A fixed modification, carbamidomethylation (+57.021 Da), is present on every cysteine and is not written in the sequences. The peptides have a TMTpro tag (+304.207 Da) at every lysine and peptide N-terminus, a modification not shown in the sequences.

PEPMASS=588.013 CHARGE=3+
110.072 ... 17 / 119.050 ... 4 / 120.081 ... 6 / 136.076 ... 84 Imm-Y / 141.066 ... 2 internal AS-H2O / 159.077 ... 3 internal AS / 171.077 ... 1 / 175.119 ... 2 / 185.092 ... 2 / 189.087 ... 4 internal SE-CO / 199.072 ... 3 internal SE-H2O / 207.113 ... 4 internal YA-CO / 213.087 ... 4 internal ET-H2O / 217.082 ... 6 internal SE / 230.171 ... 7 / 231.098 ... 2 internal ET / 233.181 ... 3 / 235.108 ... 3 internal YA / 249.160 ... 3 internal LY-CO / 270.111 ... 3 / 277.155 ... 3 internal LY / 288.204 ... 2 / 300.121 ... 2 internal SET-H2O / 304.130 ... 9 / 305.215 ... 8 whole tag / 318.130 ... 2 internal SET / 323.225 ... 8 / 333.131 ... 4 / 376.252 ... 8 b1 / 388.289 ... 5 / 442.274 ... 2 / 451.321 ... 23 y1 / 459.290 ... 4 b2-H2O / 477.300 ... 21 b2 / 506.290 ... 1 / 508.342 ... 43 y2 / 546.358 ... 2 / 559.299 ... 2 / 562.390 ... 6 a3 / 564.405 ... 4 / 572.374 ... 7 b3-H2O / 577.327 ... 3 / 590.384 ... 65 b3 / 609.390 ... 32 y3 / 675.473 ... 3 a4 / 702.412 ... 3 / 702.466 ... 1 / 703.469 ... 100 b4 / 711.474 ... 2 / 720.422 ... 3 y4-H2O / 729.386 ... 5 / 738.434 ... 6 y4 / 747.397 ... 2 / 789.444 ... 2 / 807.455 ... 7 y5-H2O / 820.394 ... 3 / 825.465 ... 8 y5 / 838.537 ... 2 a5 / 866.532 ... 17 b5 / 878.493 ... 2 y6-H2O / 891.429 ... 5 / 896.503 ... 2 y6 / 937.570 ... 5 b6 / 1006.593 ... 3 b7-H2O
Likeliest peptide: ATILYASETGK
Reliability: 0.99
PTMs: only the fixed ones
Chemical formula: C67[13C]14H134N14[15N]4O24
Intensity explained: 82%
Bonds covered: 10 of 10
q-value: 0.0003
Neutral mass: 1761.017 Da

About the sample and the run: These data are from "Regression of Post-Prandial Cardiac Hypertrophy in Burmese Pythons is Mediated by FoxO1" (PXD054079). The sample is from Python bivittatus. Digestion was done with trypsin. Mass spectrometer: Q Exactive HF-X. The software merged each recognised isotope cluster into one peak at charge 1.